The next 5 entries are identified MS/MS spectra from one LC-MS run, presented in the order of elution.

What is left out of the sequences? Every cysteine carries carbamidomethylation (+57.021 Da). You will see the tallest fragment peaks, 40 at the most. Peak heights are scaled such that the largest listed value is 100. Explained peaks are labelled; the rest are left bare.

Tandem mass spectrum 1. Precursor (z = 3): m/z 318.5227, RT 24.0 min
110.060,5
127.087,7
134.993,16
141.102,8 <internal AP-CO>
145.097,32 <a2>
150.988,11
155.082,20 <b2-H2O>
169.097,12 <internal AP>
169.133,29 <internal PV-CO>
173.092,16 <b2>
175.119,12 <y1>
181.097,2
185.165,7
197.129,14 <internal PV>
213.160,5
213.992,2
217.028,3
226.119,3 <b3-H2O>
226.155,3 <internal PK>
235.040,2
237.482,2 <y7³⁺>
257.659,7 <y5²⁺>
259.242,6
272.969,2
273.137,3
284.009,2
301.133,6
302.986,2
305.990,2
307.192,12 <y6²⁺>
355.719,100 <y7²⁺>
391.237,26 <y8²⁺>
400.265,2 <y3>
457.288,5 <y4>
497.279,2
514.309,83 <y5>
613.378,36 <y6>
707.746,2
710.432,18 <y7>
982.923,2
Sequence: ATAPVGGPKR (99%)

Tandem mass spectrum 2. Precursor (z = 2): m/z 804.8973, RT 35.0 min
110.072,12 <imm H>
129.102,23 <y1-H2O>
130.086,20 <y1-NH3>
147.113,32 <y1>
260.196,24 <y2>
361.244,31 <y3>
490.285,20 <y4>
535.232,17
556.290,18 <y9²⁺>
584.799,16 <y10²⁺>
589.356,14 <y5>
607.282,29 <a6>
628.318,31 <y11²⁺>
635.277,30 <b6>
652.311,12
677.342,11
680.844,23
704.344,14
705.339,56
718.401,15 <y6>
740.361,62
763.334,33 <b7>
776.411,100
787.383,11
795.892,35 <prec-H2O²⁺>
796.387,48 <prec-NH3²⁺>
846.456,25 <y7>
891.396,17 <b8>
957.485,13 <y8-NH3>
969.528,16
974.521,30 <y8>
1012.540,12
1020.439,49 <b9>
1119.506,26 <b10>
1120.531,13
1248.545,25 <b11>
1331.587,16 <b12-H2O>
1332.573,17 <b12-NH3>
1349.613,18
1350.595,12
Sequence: [Gln->pyro-Glu]-QIESGHQQEVETLK (99%)

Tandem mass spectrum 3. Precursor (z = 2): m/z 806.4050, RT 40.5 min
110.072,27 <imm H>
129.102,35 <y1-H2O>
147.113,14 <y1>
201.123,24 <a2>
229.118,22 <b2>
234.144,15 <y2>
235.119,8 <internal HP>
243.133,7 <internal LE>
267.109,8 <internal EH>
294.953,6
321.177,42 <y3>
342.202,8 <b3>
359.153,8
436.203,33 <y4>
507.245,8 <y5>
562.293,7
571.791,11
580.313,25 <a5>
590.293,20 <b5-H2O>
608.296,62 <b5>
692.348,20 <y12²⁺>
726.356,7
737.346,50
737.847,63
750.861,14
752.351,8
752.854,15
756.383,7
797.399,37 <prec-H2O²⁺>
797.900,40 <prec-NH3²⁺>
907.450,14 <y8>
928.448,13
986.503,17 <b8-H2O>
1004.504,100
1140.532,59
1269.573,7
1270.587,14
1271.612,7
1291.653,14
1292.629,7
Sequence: EVLEHPWITAN[Deamidated]SSK (99%)

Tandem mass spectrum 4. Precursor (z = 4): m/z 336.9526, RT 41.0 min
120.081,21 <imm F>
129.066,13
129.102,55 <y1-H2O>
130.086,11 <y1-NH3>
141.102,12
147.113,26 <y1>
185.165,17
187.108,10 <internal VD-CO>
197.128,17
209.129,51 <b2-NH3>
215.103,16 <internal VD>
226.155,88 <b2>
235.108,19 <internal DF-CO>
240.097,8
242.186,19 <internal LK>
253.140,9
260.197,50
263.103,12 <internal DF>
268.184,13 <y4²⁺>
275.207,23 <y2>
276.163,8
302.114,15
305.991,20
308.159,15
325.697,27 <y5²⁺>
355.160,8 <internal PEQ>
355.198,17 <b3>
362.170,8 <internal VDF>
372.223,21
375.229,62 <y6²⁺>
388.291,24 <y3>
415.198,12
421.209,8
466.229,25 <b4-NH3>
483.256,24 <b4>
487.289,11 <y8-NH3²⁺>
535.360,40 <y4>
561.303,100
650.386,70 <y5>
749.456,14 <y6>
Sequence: KPEQIVDFLKK (99%)

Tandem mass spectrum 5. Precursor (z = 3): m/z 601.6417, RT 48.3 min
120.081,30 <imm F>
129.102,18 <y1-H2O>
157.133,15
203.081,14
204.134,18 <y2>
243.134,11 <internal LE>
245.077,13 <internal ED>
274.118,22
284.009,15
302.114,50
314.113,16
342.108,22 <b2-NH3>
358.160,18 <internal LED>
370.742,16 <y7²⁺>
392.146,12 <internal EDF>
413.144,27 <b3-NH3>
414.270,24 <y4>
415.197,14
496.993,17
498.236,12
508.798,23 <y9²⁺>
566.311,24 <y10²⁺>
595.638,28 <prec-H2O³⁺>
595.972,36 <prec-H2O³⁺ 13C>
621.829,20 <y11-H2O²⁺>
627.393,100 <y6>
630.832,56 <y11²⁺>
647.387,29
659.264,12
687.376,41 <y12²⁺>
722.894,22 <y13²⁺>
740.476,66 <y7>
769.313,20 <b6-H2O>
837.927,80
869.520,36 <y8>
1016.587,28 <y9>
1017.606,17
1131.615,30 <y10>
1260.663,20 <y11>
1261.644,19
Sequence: [Carbamyl]-Q[Deamidated]WALEDFEIGRPLGK (98%)

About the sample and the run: The sample was sourced from Homo sapiens. Cleavage enzyme: trypsin. MS/MS fragmentation: HCD.